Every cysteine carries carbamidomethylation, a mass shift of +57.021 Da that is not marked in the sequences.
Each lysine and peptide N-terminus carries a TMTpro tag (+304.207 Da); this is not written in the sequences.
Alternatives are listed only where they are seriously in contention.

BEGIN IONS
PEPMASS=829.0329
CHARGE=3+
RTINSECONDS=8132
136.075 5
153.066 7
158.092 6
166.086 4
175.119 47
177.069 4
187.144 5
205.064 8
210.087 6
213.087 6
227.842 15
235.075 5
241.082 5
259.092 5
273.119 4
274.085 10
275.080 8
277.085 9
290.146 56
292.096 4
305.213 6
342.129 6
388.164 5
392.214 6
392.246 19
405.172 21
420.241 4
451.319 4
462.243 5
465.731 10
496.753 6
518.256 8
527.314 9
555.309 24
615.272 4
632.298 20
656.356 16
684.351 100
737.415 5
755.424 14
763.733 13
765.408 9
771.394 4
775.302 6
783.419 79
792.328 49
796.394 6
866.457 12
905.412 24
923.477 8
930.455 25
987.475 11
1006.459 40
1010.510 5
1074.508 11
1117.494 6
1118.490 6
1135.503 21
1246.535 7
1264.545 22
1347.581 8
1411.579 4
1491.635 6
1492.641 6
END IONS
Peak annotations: Imm-Y (136.08), y(1)-NH3+ (158.09), y(1)+ (175.12), M(+15.99)G-CO internal (177.07), M(+15.99)G internal (205.06), SM(+15.99) internal (235.08), EE-H2O internal (241.08), EE internal (259.09), y(2)-NH3+ (273.12), M(+15.99)GS-H2O internal (274.09), CN internal (275.08), M(+15.99)E internal (277.09), y(2)+ (290.15), M(+15.99)GS internal (292.10), tag ion (305.21), LCN internal (388.16), b(1)+ (392.25), y(3)+ (405.17), y(4)+ (518.26), a(2)+ (527.31), b(2)+ (555.31), y(5)-NH3+ (615.27), y(5)+ (632.30), a(3)+ (656.36), b(3)+ (684.35), a(4)+ (755.42), b(4)-H2O+ (765.41), y(6)-NH3+ (775.30), b(4)+ (783.42), y(6)+ (792.33), b(5)-CH4SO+ (866.46), y(7)+ (905.41), b(6)-CH4SO+ (923.48), b(5)+ (930.46), b(6)+ (987.48), y(8)+ (1006.46), b(7)-CH4SO+ (1010.51), b(7)+ (1074.51), y(9)-H2O+ (1117.49), y(9)-H2O+ isotope (1118.49), y(9)+ (1135.50), y(10)-H2O+ (1246.54), y(10)+ (1264.55), y(11)-CH4SO+ (1347.58), y(11)+ (1411.58), y(13)-CH4SO+ (1491.64), y(13)-CH4SO+ isotope (1492.64)
Best hit: SYEVM(+15.99)GSM(+15.99)EETLCNIDDR (99%)
Modified residues: oxidation on M5 and oxidation on M8
Calculated monoisotopic mass: 2484.0779 Da
Backbone bonds with an ion: 17 of 17
Taxon: Homo sapiens
Neutral mass: 2484.077 Da
Residues whose order the peaks leave open: none

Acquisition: Taxon: Homo sapiens. The sample: method: TMTpro 18-plex, Orbitrap HCD MS2. Digestion enzyme: trypsin. Ion dissociation was performed by HCD.